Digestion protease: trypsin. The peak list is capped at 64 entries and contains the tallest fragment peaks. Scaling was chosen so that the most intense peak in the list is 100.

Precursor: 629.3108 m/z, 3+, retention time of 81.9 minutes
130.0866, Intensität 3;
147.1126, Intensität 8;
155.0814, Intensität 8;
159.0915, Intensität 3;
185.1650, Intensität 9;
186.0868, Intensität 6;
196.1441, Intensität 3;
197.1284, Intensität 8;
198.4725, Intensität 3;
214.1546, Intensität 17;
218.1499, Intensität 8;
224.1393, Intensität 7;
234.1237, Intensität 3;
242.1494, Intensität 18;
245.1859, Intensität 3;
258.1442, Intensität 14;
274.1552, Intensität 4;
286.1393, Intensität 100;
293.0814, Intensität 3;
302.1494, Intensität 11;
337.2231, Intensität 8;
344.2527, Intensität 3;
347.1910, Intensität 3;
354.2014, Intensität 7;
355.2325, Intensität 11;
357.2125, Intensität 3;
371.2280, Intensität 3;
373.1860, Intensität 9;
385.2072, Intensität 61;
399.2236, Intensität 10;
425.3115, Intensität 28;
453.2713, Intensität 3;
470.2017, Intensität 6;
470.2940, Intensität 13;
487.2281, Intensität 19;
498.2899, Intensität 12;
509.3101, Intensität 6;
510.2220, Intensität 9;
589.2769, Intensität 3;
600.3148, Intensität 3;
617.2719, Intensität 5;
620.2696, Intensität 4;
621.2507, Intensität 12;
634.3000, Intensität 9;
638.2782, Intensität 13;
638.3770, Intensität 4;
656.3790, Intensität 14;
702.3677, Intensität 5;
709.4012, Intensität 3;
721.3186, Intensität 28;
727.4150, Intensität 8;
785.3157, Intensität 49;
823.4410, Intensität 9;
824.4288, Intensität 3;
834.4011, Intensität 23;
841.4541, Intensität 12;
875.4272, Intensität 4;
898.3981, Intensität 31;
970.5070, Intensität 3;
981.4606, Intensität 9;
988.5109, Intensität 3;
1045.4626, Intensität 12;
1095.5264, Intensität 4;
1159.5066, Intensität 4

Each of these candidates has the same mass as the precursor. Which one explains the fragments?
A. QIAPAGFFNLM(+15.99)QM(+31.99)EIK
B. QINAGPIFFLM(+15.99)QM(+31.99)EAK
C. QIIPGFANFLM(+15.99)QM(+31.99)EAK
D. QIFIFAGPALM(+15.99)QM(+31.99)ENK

QIIPGFANFLM(+15.99)QM(+31.99)EAK, labeled C. Matches among the b and y ions: 2 for A, 11 for B, 16 for C and 2 for D.

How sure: probable
Peak annotations:
- 130.0866: y1-NH3+
- 147.1126: y1+
- 214.1546: a2+
- 218.1499: y2+
- 224.1393: b2-H2O+
- 242.1494: b2+
- 302.1494: internal PGF
- 337.2231: b3-H2O+
- 347.1910: y3+
- 355.2325: b3+
- 373.1860: internal PGFA
- 487.2281: internal PGFAN
- 509.3101: b5+
- 510.2220: y4+
- 620.2696: y5-H2O+
- 621.2507: y5-NH3+
- 634.3000: internal PGFANF
- 638.2782: y5+
- 656.3790: b6+
- 709.4012: b7-H2O+
- 721.3186: y6-CH4SO+
- 727.4150: b7+
- 785.3157: y6+
- 823.4410: b8-H2O+
- 824.4288: b8-NH3+
- 834.4011: y7-CH4SO+
- 841.4541: b8+
- 898.3981: y7+
- 970.5070: b9-H2O+
- 988.5109: b9+
- 1045.4626: y8+
- 1159.5066: y9+